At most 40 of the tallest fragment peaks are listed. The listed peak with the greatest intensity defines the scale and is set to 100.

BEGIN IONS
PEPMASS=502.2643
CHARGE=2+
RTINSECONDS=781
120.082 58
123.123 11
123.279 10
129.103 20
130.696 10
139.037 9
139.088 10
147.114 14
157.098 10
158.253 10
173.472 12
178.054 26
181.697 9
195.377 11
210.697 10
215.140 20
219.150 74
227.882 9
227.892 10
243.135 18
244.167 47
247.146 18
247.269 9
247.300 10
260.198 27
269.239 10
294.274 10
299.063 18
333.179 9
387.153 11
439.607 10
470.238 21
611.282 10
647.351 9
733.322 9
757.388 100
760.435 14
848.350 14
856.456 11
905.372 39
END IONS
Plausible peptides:
#1 FVSTVHGEK (near certain)
Chemical formula: C45H70N12O14
Monoisotopic mass: 1002.5134 Da
Share of listed intensity explained: 43%
Cleavages seen: 5 of 8
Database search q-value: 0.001
Protein match: Glutamate-1-semialdehyde 2,1-aminomutase (hemL, Q1Q3G1)
Position in protein: 430-438
Precursor neutral mass: 1002.514 Da
Order taken from the database: S3-V5, G7-E8
What each peak is: 757.388 (y7), 219.150 (a2), 120.082 (F immonium), 470.238 (y4), 129.103 (y1-H2O), 247.146 (b2), 147.114 (y1), 856.456 (y8), 333.179 (y3)

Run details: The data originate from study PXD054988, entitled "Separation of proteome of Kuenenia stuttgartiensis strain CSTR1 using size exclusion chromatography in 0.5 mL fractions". Origin (species): Candidatus Kuenenia stuttgartensis. Recorded for this sample: run type: fraction series; strain: CSTR1; material: cell extract; extract: size exclusion fraction F18 (0.5 mL); fraction: F18. The digestion used trypsin. For these measurements the instrument was Orbitrap Fusion and fragmentation was done by HCD.